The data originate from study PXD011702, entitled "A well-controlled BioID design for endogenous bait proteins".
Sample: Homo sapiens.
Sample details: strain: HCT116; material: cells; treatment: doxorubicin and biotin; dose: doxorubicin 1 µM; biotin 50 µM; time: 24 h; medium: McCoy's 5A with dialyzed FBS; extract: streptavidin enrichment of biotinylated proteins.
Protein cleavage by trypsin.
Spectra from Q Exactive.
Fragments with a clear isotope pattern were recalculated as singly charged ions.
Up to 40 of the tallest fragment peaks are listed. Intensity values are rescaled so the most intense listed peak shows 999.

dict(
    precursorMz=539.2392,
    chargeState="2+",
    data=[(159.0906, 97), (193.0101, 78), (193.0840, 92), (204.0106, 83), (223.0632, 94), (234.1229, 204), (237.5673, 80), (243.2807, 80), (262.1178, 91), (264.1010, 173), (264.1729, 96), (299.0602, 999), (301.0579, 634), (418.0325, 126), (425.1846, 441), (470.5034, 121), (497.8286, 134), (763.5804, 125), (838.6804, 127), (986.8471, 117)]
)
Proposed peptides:
* NFYFLEMN, very weak, 25%
Precursor neutral mass: 1076.464 Da
Peaks accounted for: 234.1229 a2, 262.1178 b2, 264.1010 y2, 425.1846 b3